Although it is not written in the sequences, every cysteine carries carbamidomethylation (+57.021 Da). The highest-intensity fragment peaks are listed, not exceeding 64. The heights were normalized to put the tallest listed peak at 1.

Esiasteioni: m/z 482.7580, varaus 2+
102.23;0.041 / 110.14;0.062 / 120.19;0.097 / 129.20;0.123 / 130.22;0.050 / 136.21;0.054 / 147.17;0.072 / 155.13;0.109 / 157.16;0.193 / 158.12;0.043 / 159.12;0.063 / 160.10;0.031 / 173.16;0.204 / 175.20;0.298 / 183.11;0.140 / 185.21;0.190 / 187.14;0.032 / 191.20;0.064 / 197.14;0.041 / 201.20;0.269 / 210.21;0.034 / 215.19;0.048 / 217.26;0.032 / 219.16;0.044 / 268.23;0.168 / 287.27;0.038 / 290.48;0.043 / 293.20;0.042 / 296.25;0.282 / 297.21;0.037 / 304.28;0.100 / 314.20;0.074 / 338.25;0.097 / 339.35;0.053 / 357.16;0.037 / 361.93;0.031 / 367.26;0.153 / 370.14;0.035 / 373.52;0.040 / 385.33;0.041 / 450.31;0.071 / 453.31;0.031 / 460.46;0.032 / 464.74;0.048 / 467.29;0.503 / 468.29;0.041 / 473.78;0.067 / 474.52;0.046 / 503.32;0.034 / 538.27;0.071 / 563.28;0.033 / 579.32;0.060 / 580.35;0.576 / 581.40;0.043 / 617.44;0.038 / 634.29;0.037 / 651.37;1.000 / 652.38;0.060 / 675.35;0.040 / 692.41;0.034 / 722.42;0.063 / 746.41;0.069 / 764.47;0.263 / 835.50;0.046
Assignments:
mz,ion
175.20,y1
304.28,y2
467.29,y3
580.35,y4
651.37,y5
764.47,y6
835.50,y7
201.20,b2
314.20,b3
385.33,b4
157.16,y1-H2O
287.27,y2-NH3
450.31,y3-NH3
563.28,y4-NH3
746.41,y6-H2O
183.11,b2-H2O
296.25,b3-H2O
367.26,b4-H2O
173.16,a2
136.21,Imm-Y
468.29,y3 isotope
581.40,y4 isotope
652.38,y5 isotope
Suggested sequence: EAIALYER, 99%
Formula: C43H69N11O14; Precursor mass error: -1.1 ppm; Matched intensity: 66%; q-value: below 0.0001; Measured neutral mass: 963.501 Da; Stretches of unproven order: none

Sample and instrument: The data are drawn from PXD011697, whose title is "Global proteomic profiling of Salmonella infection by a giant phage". The sample was obtained from Salmonella phage SPN3US. Recorded for this sample: material: cells; medium: M9CA medium with glucose. The digesting enzyme was trypsin. Which instrument? Orbitrap Fusion Lumos. Fragment masses are of low resolution, good to about 0.5 m/z.